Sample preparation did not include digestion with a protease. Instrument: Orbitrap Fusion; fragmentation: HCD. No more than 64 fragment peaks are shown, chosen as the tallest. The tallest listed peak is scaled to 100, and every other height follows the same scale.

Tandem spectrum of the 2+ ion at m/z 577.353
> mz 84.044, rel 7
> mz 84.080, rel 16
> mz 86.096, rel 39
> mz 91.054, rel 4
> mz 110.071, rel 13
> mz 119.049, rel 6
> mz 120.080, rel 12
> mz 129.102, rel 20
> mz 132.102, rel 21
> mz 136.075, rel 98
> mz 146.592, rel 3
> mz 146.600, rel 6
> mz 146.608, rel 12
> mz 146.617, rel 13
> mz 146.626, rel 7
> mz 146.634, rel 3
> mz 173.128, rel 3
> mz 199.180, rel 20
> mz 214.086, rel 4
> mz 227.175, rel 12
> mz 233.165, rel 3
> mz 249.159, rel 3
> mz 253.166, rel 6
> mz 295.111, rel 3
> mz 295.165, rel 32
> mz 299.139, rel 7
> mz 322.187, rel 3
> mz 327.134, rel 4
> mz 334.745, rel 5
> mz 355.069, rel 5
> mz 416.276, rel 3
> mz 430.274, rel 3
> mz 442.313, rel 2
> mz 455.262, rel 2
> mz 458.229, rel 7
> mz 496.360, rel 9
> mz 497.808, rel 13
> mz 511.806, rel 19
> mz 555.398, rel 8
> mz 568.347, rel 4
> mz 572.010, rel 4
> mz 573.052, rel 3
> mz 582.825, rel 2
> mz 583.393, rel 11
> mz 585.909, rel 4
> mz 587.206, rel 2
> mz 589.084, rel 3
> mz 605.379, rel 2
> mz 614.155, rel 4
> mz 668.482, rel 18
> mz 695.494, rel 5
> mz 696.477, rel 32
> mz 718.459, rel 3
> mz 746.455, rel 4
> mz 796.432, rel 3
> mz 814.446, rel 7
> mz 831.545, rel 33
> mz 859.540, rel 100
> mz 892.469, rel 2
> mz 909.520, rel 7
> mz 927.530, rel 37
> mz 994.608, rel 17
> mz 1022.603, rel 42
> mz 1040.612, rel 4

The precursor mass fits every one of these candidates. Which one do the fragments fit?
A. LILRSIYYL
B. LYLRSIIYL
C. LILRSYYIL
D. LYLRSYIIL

A fits best.

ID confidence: secure, 99%
Peaks accounted for:
| m/z | ion |
|---|---|
| 132.102 | y1 |
| 295.165 | y2 |
| 458.229 | y3 |
| 814.446 | y6 |
| 927.530 | y7 |
| 1040.612 | y8 |
| 227.175 | b2 |
| 496.360 | b4 |
| 583.393 | b5 |
| 696.477 | b6 |
| 859.540 | b7 |
| 430.274 | b7++ |
| 1022.603 | b8 |
| 511.806 | b8++ |
| 796.432 | y6-H2O |
| 909.520 | y7-H2O |
| 455.262 | y7-H2O++ |
| 199.180 | a2 |
| 555.398 | a5 |
| 668.482 | a6 |
| 831.545 | a7 |
| 994.608 | a8 |
| 568.347 | p-H2O++ |
| 299.139 | internal-YY-CO |
| 327.134 | internal-YY |
| 86.096 | imm(L/I) |
| 136.075 | imm(Y) |